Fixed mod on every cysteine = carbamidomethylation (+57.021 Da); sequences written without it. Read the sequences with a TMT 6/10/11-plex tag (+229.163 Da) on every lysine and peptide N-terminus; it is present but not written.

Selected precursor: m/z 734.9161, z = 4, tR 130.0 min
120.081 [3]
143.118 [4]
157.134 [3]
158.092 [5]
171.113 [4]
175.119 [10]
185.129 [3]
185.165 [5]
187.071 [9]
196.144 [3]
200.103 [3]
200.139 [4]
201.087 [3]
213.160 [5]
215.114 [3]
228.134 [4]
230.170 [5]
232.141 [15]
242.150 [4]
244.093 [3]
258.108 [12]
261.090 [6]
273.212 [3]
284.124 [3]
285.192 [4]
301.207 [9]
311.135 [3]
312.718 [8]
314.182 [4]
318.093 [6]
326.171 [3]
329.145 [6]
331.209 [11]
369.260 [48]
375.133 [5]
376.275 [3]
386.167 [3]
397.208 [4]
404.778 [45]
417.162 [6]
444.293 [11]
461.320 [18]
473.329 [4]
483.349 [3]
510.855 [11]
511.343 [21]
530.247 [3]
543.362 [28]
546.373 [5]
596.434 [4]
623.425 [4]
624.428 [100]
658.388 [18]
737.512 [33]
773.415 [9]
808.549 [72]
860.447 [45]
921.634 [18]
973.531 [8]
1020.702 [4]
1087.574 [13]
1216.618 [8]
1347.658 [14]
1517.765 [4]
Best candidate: APILLALVAGEAAGIMENISDDVIVGR (0.99)
Modified residues: only the fixed ones
Mass error: +3.3 ppm
Cleavages seen: 20 of 26
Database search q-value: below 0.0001
From protein: Lysine-specific histone demethylase 1A (KDM1A, O60341)
Position in protein: 700-726
Species: Homo sapiens
Measured neutral mass: 2935.635 Da
Fragment assignments: int VA-CO (143.118), int LA-CO (157.134), y1-NH3+ (158.092), int VA (171.113), y1+ (175.119), int LA (185.129), int LV-CO (185.165), int GE (187.071), int AAG (200.103), int NI-CO (200.139), int EA (201.087), int LV (213.160), y2-NH3+ (215.114), int NI (228.134), intact tag (230.170), y2+ (232.141), int AGI (242.150), int EN (244.093), int AGE (258.108), int ME (261.090), a1+ (273.212), b1+ (301.207), y3-NH3+ (314.182), int SDD (318.093), int AGEA (329.145), y3+ (331.209), int MEN (375.133), int SDDV (417.162), y4+ (444.293), a3+ (483.349), b3+ (511.343), y5+ (543.362), a4+ (596.434), b4+ (624.428), y6+ (658.388), b5+ (737.512), y7+ (773.415), b6+ (808.549), y8+ (860.447), b7+ (921.634), y9+ (973.531), b8+ (1020.702), y10+ (1087.574), y11+ (1216.618), y12+ (1347.658), y14+ (1517.765)

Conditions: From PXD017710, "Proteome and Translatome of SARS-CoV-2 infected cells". The origin of the sample is Homo sapiens. Experimental condition: run type: fraction series; material: cells; fraction: 7. Digestion protease: trypsin. The instrument was Q Exactive HF, and the fragmentation method was HCD.